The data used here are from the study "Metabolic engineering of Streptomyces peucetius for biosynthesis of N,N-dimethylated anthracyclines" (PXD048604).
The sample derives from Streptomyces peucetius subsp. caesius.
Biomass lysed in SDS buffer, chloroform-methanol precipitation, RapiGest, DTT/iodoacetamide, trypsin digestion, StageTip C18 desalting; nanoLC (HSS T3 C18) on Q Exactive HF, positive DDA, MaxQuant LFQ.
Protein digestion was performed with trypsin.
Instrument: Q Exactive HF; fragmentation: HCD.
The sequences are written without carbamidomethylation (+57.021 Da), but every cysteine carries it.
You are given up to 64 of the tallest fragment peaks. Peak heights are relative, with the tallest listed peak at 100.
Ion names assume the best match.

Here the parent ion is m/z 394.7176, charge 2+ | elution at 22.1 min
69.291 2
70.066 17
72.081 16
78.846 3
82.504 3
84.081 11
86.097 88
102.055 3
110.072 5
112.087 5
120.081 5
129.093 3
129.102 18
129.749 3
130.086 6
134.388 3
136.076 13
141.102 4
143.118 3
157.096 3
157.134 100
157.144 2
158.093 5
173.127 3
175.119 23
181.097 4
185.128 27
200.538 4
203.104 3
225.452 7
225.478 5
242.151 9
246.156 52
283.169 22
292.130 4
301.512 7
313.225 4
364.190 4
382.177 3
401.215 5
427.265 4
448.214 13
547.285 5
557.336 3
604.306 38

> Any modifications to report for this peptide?
None to report.

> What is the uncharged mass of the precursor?
787.421 Da = 2 × (m/z − 1.00728).

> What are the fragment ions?
y1: 175.119
y2: 246.156
y4: 448.214
y5: 547.285
y6: 604.306
b2: 185.128
b3: 242.151
y1-NH3: 158.093
a2: 157.134
int(GV-CO): 129.102
int(GV): 157.096
imm. V: 72.081
imm. L/I: 86.097
imm. R-NH3: 112.087

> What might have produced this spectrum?
1. ALGVSDAR | firm

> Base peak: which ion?
The signal at m/z 157.134 is annotated a2: the first 2 residues (AL), charge 1+, minus CO.

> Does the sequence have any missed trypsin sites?
No.